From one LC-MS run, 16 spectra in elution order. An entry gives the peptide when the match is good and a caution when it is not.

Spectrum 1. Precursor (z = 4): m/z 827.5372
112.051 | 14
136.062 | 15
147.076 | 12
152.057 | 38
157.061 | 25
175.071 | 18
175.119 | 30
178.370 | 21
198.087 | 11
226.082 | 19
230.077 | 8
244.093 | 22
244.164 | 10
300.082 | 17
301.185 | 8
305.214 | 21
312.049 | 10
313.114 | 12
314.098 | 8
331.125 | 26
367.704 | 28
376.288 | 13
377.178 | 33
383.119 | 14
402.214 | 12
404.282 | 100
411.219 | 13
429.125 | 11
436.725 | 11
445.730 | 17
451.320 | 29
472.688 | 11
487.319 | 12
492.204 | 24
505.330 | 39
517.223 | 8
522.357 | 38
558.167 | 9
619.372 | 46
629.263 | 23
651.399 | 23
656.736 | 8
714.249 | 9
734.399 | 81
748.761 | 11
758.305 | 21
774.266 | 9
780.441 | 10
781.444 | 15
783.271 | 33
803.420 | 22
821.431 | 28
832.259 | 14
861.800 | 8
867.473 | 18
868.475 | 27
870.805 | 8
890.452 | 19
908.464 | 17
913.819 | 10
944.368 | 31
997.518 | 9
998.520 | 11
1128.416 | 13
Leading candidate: [TMTpro]-VTNDSSSS[Phospho]S[Phospho]SSSSSDSDS[Phospho]DGEEHDSDR
Confidence: very weak
Close rivals: [TMTpro]-VTNDSSSS[Phospho]SS[Phospho]SSSSDSDS[Phospho]DGEEHDSDR [very weak]; [TMTpro]-VTNDSSSSS[Phospho]S[Phospho]SSSSDSDS[Phospho]DGEEHDSDR [very weak]
Positional isomers that this scan does not fully resolve.
Peaks accounted for (best match): 175.12 (y1 +R), 377.18 (y3 +SD), 492.20 (y4 +D), 629.26 (y5 +H), 758.31 (y6 +E), 944.37 (y8 +GE), 472.69 (y8^2), 404.28 (b1 +[TMTpro]-V), 505.33 (b2 +T), 619.37 (b3 +N), 734.40 (b4 +D), 821.43 (b5 +S), 908.46 (b6 +S), 1128.42 (y10-98), 487.32 (b2-18), 803.42 (b5-18), 890.45 (b6-18), 376.29 (a1), 147.08 (internal SS-28), 157.06 (internal SS-18), 175.07 (internal SS), 230.08 (internal ND), 313.11 (internal TND-18), 331.13 (internal TND), 305.21 (intact tag)

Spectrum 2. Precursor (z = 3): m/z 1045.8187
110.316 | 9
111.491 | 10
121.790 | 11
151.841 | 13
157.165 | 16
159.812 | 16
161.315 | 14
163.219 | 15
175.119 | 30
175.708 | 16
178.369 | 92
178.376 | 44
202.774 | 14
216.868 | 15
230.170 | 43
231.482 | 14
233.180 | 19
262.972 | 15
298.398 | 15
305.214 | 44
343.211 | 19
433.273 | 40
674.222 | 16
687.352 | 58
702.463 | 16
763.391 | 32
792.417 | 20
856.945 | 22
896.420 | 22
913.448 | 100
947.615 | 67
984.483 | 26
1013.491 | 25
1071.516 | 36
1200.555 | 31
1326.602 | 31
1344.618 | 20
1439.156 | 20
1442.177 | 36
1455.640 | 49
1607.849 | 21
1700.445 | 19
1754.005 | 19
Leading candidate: [TMTpro]-QNSESGEK[TMTpro]NEGS[Phospho]ESAPEGQAQQR
Confidence: weak
Close rivals: [TMTpro]-QNSES[Phospho]GEK[TMTpro]NEGSESAPEGQAQQR [weak]
Positional isomers that this scan does not fully resolve.
Peaks accounted for (best match): 175.12 (y1 +R), 687.35 (y6), 913.45 (y8 +PE), 984.48 (y9 +A), 1071.52 (y10 +S), 1200.56 (y11 +E), 433.27 (b1 +[TMTpro]-Q), 763.39 (b4 +NSE), 896.42 (y8-17), 1326.60 (y13-98), 1455.64 (y14-98), 305.21 (intact tag)

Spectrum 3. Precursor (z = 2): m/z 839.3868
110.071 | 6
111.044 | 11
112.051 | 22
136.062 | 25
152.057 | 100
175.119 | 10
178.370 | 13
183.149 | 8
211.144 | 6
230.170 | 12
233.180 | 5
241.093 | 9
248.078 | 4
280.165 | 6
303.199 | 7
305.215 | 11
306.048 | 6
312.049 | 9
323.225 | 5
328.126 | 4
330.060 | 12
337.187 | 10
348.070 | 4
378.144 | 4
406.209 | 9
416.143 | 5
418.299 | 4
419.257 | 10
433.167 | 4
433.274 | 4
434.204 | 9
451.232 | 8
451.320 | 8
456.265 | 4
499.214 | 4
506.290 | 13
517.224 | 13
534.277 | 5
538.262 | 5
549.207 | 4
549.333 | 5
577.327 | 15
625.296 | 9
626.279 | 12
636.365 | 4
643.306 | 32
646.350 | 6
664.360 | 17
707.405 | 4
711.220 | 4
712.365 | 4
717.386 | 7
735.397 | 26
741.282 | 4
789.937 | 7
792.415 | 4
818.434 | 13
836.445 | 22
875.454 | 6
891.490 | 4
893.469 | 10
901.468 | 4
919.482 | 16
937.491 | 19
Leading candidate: [TMTpro]-NSASATTPLSGNSS[Phospho]
Confidence: weak
Close rivals: [TMTpro]-NSASATTPLS[Phospho]GNSS [weak]; [TMTpro]-NSASATTPLSGNS[Phospho]S [very weak]
Positional isomers that this scan does not fully resolve.
Peaks accounted for (best match): 741.28 (y7), 419.26 (b1 +[TMTpro]-N), 506.29 (b2 +S), 577.33 (b3 +A), 664.36 (b4 +S), 735.40 (b5 +A), 836.45 (b6 +T), 937.49 (b7 +T), 433.17 (y5-98), 643.31 (y7-98), 646.35 (b4-18), 717.39 (b5-18), 818.43 (b6-18), 919.48 (b7-18), 549.33 (a3), 636.37 (a4), 707.41 (a5), 305.22 (intact tag)

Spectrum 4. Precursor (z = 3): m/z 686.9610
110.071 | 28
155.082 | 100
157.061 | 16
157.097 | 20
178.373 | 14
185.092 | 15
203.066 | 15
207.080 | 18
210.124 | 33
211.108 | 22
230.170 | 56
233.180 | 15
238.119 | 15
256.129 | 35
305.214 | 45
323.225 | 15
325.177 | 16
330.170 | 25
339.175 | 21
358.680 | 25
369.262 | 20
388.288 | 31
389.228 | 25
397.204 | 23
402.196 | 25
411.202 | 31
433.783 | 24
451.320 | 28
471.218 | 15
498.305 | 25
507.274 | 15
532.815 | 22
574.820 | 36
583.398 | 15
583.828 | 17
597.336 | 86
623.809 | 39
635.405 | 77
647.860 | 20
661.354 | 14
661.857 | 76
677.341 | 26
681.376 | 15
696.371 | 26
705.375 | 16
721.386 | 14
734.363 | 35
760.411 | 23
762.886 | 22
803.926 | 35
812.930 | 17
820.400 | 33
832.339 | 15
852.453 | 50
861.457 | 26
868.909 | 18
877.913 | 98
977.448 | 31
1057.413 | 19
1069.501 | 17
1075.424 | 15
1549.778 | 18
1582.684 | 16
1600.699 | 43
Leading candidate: [TMTpro]-K[TMTpro]EES[Phospho]EESDDDMG
Confidence: very strong
Peaks accounted for: 207.08 (y2 +MG), 369.26 (b1^2 +[TMTpro]-K[TMTpro]), 433.78 (b2^2 +E), 498.31 (b3^2 +E), 532.82 (b4-98^2), 597.34 (b5-98^2), 661.86 (b6-98^2), 705.38 (b7-98^2), 762.89 (b8-98^2), 820.40 (b9-98^2), 877.91 (b10-98^2), 305.21 (intact tag)

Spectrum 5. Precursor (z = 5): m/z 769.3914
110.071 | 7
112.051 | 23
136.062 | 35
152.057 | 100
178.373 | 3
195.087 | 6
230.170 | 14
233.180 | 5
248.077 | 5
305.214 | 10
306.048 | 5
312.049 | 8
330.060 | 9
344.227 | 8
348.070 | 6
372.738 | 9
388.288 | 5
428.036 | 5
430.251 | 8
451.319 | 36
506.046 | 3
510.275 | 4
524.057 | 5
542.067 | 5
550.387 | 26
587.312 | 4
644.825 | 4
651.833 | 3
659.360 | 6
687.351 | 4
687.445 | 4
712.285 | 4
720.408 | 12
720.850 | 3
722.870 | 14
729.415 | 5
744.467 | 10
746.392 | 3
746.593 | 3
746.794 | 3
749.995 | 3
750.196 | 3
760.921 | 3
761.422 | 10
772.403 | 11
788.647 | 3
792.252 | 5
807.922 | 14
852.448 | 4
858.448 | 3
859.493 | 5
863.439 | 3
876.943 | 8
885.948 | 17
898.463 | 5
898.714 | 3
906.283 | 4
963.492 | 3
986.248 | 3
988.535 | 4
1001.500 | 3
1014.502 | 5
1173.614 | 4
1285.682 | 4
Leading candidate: [TMTpro]-GEATAERPGEAAVASSPS[Phospho]K[TMTpro]ANGQEN[Deamidated]GHVK[TMTpro]
Confidence: strong
Peaks accounted for: 451.32 (y1 +K[TMTpro]), 550.39 (y2 +V), 687.45 (y3 +H), 344.23 (y3^2), 744.47 (y4 +G), 372.74 (y4^2), 859.49 (y5 +N[Deamidated]), 430.25 (y5^2), 988.54 (y6 +E), 863.44 (b6), 510.28 (b7^2 +R), 1173.61 (b9 +PG), 587.31 (b9^2), 651.83 (b10^2 +E), 687.35 (b11^2 +A), 722.87 (b12^2 +A), 772.40 (b13^2 +V), 807.92 (b14^2 +A), 885.95 (b16-18^2), 110.07 (imm(H)), 305.21 (intact tag)

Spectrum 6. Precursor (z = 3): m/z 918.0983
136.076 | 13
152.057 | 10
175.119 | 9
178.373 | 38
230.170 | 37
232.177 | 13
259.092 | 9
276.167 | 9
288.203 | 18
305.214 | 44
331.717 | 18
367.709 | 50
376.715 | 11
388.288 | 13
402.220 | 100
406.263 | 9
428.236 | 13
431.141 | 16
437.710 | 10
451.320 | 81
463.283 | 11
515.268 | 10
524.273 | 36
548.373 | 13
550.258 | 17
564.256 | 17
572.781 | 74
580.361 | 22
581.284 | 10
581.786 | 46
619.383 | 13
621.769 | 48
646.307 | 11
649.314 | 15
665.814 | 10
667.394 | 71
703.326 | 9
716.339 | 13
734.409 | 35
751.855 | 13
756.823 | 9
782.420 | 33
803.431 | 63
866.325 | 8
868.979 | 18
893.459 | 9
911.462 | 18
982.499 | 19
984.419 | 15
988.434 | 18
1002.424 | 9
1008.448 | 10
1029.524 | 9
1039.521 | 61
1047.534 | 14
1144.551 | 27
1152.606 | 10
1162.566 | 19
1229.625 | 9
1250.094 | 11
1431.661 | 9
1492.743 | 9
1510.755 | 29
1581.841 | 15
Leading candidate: [TMTpro]-TGRDSPEN[Deamidated]GET[Phospho]AIGAEDSEK[TMTpro]
Confidence: strong
Peaks accounted for: 451.32 (y1 +K[TMTpro]), 580.36 (y2 +E), 667.39 (y3 +S), 782.42 (y4 +D), 911.46 (y5 +E), 982.50 (y6 +A), 1039.52 (y7 +G), 1152.61 (y8 +I), 406.26 (b1 +[TMTpro]-T), 463.28 (b2 +G), 619.38 (b3 +R), 734.41 (b4 +D), 367.71 (b4^2), 1047.53 (b7 +SPE), 524.27 (b7^2), 1162.57 (b8 +N[Deamidated]), 581.79 (b8^2), 893.46 (y5-18), 1492.74 (y12-98), 803.43 (b5-18), 402.22 (b5-18^2), 1029.52 (b7-18), 515.27 (b7-18^2), 1144.55 (b8-18), 572.78 (b8-18^2), 665.81 (b10-18^2), 1431.66 (b11-98), 716.34 (b11-98^2), 751.86 (b12-98^2), 431.14 (internal EN[Deamidated]GE), 305.21 (intact tag)

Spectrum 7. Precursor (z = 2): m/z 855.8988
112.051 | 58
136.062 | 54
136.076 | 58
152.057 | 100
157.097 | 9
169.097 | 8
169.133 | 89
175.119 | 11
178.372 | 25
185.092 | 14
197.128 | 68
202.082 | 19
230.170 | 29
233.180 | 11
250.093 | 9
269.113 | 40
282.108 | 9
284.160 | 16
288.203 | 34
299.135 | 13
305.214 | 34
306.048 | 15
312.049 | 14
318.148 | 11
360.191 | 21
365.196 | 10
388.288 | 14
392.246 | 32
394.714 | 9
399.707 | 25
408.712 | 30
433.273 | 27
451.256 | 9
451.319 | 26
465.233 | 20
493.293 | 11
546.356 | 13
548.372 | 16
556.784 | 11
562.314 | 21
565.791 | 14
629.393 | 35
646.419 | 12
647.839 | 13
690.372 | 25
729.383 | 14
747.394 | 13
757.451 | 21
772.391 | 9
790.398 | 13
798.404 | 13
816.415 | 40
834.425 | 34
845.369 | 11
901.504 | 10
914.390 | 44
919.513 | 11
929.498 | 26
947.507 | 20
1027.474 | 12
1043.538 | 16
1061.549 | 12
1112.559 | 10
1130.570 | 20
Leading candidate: [TMTpro]-STS[Phospho]QGSINSPVYS
Confidence: very strong
Peaks accounted for: 269.11 (y2 +YS), 465.23 (y4 +PV), 392.25 (b1 +[TMTpro]-S), 493.29 (b2 +T), 845.37 (b5 +S[Phospho]QG), 562.31 (b3-98), 690.37 (b4-98), 747.39 (b5-98), 834.43 (b6-98), 914.39 (b6-18), 947.51 (b7-98), 1027.47 (b7-18), 1061.55 (b8-98), 284.16 (internal SPV), 299.14 (internal NSP), 360.19 (internal PVY), 136.08 (imm(Y)), 305.21 (intact tag)

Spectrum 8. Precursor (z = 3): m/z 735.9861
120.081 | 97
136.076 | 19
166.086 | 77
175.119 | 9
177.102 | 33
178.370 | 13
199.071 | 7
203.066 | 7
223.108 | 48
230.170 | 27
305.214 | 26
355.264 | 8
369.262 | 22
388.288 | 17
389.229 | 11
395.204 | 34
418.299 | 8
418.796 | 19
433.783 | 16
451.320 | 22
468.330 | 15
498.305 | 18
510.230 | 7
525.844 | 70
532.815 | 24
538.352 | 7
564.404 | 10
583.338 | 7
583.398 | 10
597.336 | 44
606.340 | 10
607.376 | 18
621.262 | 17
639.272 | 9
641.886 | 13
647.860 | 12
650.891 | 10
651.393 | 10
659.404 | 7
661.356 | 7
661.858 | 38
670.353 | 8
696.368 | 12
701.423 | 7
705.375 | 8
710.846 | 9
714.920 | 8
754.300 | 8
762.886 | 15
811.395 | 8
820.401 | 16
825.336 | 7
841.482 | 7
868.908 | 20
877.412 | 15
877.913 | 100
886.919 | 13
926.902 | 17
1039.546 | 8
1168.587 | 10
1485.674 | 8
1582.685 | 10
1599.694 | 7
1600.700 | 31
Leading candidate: [TMTpro]-K[TMTpro]EES[Phospho]EESDDDMGF
Confidence: very strong
Peaks accounted for: 166.09 (y1 +F), 223.11 (y2 +G), 369.26 (b1^2 +[TMTpro]-K[TMTpro]), 433.78 (b2^2 +E), 498.31 (b3^2 +E), 710.85 (b6^2 +S[Phospho]EE), 926.90 (b10^2), 532.82 (b4-98^2), 597.34 (b5-98^2), 661.86 (b6-98^2), 705.38 (b7-98^2), 762.89 (b8-98^2), 820.40 (b9-98^2), 877.91 (b10-98^2), 203.07 (internal SD), 120.08 (imm(F)), 305.21 (intact tag)

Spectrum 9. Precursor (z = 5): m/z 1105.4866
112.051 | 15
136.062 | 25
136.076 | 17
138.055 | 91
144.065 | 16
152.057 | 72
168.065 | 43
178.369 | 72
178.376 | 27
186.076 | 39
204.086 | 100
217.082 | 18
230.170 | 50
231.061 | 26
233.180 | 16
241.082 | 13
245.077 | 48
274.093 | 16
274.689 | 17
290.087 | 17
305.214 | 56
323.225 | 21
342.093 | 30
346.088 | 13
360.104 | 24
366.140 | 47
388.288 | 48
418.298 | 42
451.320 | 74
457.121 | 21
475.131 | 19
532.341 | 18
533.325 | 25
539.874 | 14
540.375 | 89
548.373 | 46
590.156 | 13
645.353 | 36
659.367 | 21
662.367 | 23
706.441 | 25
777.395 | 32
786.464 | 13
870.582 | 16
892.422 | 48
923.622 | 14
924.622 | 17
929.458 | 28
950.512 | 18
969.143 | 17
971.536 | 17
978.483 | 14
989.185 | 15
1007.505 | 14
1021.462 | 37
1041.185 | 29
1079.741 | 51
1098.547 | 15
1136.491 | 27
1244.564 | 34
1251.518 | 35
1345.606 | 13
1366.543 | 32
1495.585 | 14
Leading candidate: [TMTpro]-LDEDDEDDDEDDEDDEDDDDDDFDEEETEEK[TMTpro]VPVK[TMTpro]K[TMTpro] at M+1
Confidence: strong
Peaks accounted for: 451.32 (y1 +K[TMTpro]), 1079.74 (y4 +PVK[TMTpro]), 540.38 (y4^2), 870.58 (y7^2 +EK[TMTpro]V), 786.46 (y12^3), 950.51 (y16^3), 418.30 (b1 +[TMTpro]-L), 533.33 (b2 +D), 662.37 (b3 +E), 777.40 (b4 +D), 892.42 (b5 +D), 1021.46 (b6 +E), 1136.49 (b7 +D), 1251.52 (b8 +D), 1366.54 (b9 +D), 1495.59 (b10 +E), 342.09 (internal DED-18), 346.09 (internal DDD), 360.10 (internal DED), 475.13 (internal DEDD), 305.21 (intact tag)

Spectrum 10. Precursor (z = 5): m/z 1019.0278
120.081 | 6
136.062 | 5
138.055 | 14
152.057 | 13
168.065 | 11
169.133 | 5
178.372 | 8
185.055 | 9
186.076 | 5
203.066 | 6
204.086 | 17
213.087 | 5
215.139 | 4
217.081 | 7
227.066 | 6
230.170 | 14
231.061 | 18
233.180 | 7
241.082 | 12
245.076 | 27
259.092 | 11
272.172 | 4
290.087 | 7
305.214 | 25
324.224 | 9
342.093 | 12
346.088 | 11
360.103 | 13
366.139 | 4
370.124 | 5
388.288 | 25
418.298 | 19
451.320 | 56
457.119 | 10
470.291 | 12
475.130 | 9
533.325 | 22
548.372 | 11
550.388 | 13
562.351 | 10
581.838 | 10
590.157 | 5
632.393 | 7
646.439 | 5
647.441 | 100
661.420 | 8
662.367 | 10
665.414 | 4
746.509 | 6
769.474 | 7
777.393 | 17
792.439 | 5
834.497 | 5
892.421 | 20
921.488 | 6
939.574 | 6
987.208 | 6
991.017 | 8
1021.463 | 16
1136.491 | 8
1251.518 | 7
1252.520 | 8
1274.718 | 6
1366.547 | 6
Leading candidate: [TMTpro]-LDEDDEDDDEDDEDDEDDDDDDFDEEETEEK[TMTpro]VPVK[TMTpro] at M+1
Confidence: strong
Peaks accounted for: 451.32 (y1 +K[TMTpro]), 550.39 (y2 +V), 647.44 (y3 +P), 324.22 (y3^2), 746.51 (y4 +V), 769.47 (y8^2), 418.30 (b1 +[TMTpro]-L), 533.33 (b2 +D), 662.37 (b3 +E), 777.39 (b4 +D), 892.42 (b5 +D), 1021.46 (b6 +E), 1136.49 (b7 +D), 1251.52 (b8 +D), 1366.55 (b9 +D), 203.07 (internal DD-28), 217.08 (internal DE-28), 227.07 (internal DE-18), 231.06 (internal DD), 241.08 (internal EE-18), 245.08 (internal DE), 259.09 (internal EE), 342.09 (internal DED-18), 346.09 (internal DDD), 360.10 (internal DED), 475.13 (internal DEDD), 562.35 (internal EK[TMTpro]), 661.42 (internal EK[TMTpro]V), 792.44 (internal TEEK[TMTpro]), 120.08 (imm(F)), 305.21 (intact tag), 1252.52 (b8 isotope)

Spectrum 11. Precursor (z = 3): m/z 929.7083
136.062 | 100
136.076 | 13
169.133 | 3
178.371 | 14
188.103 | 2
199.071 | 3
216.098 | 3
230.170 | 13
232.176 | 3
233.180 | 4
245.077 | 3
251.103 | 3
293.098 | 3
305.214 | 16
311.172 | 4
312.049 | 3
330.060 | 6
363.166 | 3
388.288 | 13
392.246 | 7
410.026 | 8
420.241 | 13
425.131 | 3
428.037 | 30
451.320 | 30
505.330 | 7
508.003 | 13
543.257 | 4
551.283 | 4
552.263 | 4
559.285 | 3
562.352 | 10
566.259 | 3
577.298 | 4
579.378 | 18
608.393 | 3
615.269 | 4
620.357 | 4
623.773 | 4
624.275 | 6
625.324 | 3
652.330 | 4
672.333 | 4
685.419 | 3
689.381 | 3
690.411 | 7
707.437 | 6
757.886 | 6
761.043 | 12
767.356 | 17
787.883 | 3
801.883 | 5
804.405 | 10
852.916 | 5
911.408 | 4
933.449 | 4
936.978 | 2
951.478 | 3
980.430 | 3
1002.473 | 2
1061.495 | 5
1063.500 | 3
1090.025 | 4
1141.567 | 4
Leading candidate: [TMTpro]-SLDS[Phospho]DES[Phospho]EDEDDDYQQK[TMTpro] at M+1
Confidence: moderate
Close rivals: [TMTpro]-SLDS[Phospho]DESEDEDDDY[Phospho]QQK[TMTpro] at M+1 [very weak]
Positional isomers that this scan does not fully resolve.
Peaks accounted for (best match): 451.32 (y1 +K[TMTpro]), 579.38 (y2 +Q), 707.44 (y3 +Q), 392.25 (b1 +[TMTpro]-S), 505.33 (b2 +L), 620.36 (b3 +D), 562.35 (y2-17), 690.41 (y3-17), 689.38 (b4-98), 804.41 (b5-98), 933.45 (b6-98), 136.08 (imm(Y)), 305.21 (intact tag)

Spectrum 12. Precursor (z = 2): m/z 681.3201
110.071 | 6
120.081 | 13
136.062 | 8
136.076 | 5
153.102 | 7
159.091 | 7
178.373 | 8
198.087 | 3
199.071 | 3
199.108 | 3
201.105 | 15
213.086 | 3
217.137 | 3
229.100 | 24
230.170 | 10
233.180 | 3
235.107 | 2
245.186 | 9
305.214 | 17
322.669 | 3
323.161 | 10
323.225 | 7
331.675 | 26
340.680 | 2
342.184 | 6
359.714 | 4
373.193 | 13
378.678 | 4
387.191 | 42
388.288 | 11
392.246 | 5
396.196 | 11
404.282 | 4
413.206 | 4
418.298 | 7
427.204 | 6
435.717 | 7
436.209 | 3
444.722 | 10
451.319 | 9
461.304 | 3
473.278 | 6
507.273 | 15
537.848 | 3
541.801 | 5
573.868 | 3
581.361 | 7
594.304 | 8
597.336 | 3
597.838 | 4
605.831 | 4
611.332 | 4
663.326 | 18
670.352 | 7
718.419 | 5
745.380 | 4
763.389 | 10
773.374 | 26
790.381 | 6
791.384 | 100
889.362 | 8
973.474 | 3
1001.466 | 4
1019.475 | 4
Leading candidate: [TMTpro]-SDSS[Phospho]QPMLL
Confidence: very strong
Peaks accounted for: 245.19 (y2 +LL), 473.28 (y4 +PM), 392.25 (b1 +[TMTpro]-S), 507.27 (b2 +D), 594.30 (b3 +S), 889.36 (b5 +S[Phospho]Q), 670.35 (y6-98), 663.33 (b4-98), 791.38 (b5-98), 1019.48 (b7-98), 342.18 (internal PML), 305.21 (intact tag)

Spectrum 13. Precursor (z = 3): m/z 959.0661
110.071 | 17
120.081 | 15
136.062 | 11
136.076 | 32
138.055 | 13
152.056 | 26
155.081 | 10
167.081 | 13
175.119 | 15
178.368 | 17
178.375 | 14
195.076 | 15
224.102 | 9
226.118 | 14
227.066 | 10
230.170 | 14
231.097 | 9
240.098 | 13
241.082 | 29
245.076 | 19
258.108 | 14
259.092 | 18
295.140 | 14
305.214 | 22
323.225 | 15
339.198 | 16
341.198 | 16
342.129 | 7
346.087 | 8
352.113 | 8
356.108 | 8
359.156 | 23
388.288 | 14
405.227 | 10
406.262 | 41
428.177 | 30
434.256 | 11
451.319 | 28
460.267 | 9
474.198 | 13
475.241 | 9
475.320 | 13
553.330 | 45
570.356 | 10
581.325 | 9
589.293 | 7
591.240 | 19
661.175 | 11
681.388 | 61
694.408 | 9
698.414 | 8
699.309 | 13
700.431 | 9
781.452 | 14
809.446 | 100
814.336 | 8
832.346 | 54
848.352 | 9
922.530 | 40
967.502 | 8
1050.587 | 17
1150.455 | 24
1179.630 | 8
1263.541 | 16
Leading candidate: [TMTpro]-TFQQIQEEEDDDYPGSYS[Phospho]PQD
Confidence: very strong
Peaks accounted for: 359.16 (y3 +PQD), 406.26 (b1 +[TMTpro]-T), 553.33 (b2 +F), 681.39 (b3 +Q), 809.45 (b4 +Q), 922.53 (b5 +I), 1050.59 (b6 +Q), 1179.63 (b7 +E), 245.08 (y2-17), 342.13 (y3-17), 428.18 (y4-98), 591.24 (y5-98), 832.35 (y8-98), 781.45 (a4), 155.08 (internal PG), 226.12 (internal PQ), 231.10 (internal EE-28), 240.10 (internal QE-18), 241.08 (internal EE-18), 258.11 (internal QE), 259.09 (internal EE), 346.09 (internal DDD), 120.08 (imm(F)), 136.08 (imm(Y)), 305.21 (intact tag)

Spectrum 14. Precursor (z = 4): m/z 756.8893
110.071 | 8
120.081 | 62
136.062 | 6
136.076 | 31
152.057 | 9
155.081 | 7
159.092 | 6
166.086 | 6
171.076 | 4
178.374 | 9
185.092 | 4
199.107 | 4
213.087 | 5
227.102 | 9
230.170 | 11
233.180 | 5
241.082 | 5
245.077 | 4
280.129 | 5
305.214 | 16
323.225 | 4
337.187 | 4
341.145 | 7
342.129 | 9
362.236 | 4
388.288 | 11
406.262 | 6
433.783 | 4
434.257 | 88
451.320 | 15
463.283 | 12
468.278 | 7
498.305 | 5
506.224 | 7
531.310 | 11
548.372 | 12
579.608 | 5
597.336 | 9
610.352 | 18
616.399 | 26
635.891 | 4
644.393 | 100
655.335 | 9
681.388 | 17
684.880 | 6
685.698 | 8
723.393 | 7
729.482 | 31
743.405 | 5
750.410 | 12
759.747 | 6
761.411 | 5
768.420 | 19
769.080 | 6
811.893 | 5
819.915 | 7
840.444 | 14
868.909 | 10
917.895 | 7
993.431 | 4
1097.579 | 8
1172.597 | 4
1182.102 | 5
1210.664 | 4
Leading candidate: [TMTpro]-GTFASLSELHC[Carbamidomethyl]DK[TMTpro]LHVDPENF
Confidence: very strong
Peaks accounted for: 166.09 (y1 +F), 280.13 (y2 +N), 506.22 (y4 +PE), 362.24 (b1 +[TMTpro]-G), 463.28 (b2 +T), 610.35 (b3 +F), 681.39 (b4 +A), 768.42 (b5 +S), 1097.58 (b8 +LSE), 1210.66 (b9 +L), 811.89 (b12^2 +HC[Carbamidomethyl]D), 685.70 (b13^3 +K[TMTpro]), 723.39 (b14^3 +L), 769.08 (b15^3 +H), 840.44 (b17^3 +VD), 750.41 (b5-18), 341.15 (internal PEN), 342.13 (internal DPE), 110.07 (imm(H)), 120.08 (imm(F)), 305.21 (intact tag)

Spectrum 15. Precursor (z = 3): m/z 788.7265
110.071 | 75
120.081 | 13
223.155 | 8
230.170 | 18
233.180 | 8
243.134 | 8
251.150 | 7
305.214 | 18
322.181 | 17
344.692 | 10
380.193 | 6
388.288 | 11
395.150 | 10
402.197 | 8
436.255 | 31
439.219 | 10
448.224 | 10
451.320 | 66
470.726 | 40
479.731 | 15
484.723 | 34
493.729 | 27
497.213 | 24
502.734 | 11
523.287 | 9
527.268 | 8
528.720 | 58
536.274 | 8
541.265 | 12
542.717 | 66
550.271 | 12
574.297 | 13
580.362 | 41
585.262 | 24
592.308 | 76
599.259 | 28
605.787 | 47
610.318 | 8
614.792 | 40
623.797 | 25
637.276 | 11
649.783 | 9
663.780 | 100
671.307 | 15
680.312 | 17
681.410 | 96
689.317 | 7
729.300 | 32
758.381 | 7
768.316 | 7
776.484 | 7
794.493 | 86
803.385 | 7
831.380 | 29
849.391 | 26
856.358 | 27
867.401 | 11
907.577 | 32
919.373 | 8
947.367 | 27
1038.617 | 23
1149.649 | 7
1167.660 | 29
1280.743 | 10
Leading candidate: [TMTpro]-MSS[Phospho]PC[Carbamidomethyl]HIEMILTEK[TMTpro]
Confidence: very strong
Peaks accounted for: 451.32 (y1 +K[TMTpro]), 580.36 (y2 +E), 681.41 (y3 +T), 794.49 (y4 +L), 907.58 (y5 +I), 1038.62 (y6 +M), 1167.66 (y7 +E), 1280.74 (y8 +I), 436.26 (b1 +[TMTpro]-M), 523.29 (b2 +S), 947.37 (b5 +S[Phospho]PC[Carbamidomethyl]), 542.72 (b6^2 +H), 599.26 (b7^2 +I), 663.78 (b8^2 +E), 729.30 (b9^2 +M), 776.48 (y4-18), 1149.65 (y7-18), 592.31 (b3-98), 849.39 (b5-98), 493.73 (b6-98^2), 550.27 (b7-98^2), 614.79 (b8-98^2), 680.31 (b9-98^2), 919.37 (a5), 223.16 (internal HI-28), 243.13 (internal IE), 251.15 (internal HI), 380.19 (internal HIE), 395.15 (internal PC[Carbamidomethyl]H), 637.28 (internal PC[Carbamidomethyl]HIE), 768.32 (internal PC[Carbamidomethyl]HIEM), 110.07 (imm(H)), 305.21 (intact tag)

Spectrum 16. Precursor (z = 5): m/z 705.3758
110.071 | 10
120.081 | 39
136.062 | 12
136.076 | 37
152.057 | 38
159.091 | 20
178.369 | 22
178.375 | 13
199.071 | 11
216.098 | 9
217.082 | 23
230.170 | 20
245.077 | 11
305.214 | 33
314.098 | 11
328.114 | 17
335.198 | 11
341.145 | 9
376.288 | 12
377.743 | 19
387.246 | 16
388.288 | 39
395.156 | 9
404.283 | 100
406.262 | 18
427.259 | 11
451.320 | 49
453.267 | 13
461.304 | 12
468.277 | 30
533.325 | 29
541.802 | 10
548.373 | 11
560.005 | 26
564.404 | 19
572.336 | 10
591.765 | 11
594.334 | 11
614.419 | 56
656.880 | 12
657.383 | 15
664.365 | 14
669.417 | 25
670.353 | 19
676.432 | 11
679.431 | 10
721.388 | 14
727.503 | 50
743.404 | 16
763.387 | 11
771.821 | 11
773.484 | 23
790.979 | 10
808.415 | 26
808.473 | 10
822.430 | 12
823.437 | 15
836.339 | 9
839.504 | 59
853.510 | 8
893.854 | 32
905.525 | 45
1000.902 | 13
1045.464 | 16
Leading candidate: [TMTpro]-VPLLFS[Phospho]DEEDSEVPSGVK[TMTpro]PEDLK[TMTpro] at M+1
Confidence: strong
Close rivals: [TMTpro]-VPLLFSDEEDS[Phospho]EVPSGVK[TMTpro]PEDLK[TMTpro] at M+1 [very weak]
Positional isomers that this scan does not fully resolve.
Peaks accounted for (best match): 451.32 (y1 +K[TMTpro]), 564.40 (y2 +L), 679.43 (y3 +D), 808.47 (y4 +E), 905.53 (y5 +P), 453.27 (y5^2), 669.42 (y6^2 +K[TMTpro]), 790.98 (y9^2 +SGV), 839.50 (y10^2 +P), 560.01 (y10^3), 404.28 (b1 +[TMTpro]-V), 614.42 (b3 +PL), 727.50 (b4 +L), 376.29 (a1), 676.43 (internal SGVK[TMTpro]), 773.48 (internal PSGVK[TMTpro]), 120.08 (imm(F)), 305.21 (intact tag)

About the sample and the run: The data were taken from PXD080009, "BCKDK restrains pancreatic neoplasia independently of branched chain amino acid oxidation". Species of origin: Mus musculus. Sample details: material: pancreas tissue; extract: phosphopeptide enrichment (Fe-NTA). The proteins had been digested by trypsin. Instrument: Orbitrap Fusion Lumos (fragmentation by HCD).